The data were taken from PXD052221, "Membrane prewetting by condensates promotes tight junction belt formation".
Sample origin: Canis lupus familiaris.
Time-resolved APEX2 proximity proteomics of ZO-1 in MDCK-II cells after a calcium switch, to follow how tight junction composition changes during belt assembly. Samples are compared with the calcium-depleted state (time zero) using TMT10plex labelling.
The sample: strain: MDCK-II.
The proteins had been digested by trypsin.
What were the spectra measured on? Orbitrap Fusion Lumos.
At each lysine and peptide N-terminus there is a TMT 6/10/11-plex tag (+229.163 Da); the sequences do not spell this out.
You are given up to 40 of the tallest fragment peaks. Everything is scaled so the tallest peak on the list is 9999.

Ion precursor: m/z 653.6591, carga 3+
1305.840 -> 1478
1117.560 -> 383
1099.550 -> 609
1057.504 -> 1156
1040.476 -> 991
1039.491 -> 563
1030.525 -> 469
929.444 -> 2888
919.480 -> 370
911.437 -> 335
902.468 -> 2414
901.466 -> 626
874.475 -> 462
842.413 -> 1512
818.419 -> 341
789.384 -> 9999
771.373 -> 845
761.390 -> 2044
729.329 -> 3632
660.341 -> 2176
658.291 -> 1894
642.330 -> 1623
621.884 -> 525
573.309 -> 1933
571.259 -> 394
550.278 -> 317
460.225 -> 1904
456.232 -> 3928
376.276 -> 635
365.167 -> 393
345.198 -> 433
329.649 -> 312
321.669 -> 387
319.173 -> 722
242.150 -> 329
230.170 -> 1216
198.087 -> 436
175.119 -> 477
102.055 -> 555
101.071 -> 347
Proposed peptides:
1. DDISEIQSLASDHSGR - near certain, 99%
Modified residues: only the fixed ones
Error: +0.5 ppm
Bond coverage: 14 of 15
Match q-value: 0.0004
Species: Canis lupus
Neutral mass: 1957.955 Da
Stretches of unproven order: S14-G15
Fragment ions: 175.119 y1+; 319.173 y3+; 456.232 y4+; 571.259 y5+; 658.291 y6+; 329.649 y6++; 729.329 y7+; 365.167 y7++; 842.413 y8+; 929.444 y9+; 1057.504 y10+; 345.198 b1+; 460.225 b2+; 573.309 b3+; 660.341 b4+; 789.384 b5+; 902.468 b6+; 1030.525 b7+; 1117.560 b8+; 911.437 y9-H2O+; 1039.491 y10-H2O+; 1040.476 y10-NH3+; 642.330 b4-H2O+; 771.373 b5-H2O+; 1099.550 b8-H2O+; 761.390 a5+; 874.475 a6+; 242.150 IQ internal; 101.071 imm Q; 102.055 imm E; 230.170 cleaved tag